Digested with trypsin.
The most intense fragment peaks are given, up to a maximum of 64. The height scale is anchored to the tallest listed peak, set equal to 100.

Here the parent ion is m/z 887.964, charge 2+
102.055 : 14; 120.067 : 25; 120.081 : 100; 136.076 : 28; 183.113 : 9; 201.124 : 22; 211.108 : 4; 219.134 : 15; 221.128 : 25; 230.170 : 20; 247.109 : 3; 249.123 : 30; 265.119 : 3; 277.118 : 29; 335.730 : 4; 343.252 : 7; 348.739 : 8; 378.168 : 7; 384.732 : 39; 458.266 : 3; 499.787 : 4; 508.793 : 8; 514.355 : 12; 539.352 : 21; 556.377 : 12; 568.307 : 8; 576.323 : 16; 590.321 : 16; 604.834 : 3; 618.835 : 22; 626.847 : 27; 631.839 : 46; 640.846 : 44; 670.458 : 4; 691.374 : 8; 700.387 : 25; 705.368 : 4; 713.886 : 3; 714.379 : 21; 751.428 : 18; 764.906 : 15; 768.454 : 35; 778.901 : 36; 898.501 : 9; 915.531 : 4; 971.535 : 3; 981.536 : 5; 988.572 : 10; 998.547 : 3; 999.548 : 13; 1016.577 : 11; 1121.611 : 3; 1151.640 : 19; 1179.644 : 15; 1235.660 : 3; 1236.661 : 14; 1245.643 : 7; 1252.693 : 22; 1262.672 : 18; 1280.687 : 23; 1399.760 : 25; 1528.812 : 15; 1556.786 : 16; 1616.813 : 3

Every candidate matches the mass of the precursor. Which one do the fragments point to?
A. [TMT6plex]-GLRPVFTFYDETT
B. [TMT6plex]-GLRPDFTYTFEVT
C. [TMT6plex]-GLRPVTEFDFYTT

B
Match counts for b and y ions: 2 for A, 15 for B and 2 for C.

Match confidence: secure
Assigned peaks: y1+ 120.067, y2+ 219.134, b3+ 556.377, b5+ 768.454, b6+ 915.531, b6++ 458.266, b7+ 1016.577, b7++ 508.793, b8+ 1179.644, b8++ 590.321, b9+ 1280.687, b9++ 640.846, b10++ 714.379, b11+ 1556.786, b11++ 778.901, y1-H2O+ 102.055, y2-H2O+ 201.124, b3-NH3+ 539.352, b5-NH3+ 751.428, b6-NH3+ 898.501, b7-NH3+ 999.548, b7-H2O++ 499.787, b9-H2O+ 1262.672, b9-H2O++ 631.839, b10-H2O++ 705.368, a7+ 988.572, a8+ 1151.640, a9+ 1252.693, int(FT-CO) 221.128, int(TY-H2O) 247.109, int(FT) 249.123, int(TY) 265.119, int(FE) 277.118, int(TFE) 378.168, immonium F 120.081, immonium Y 136.076, intact tag 230.170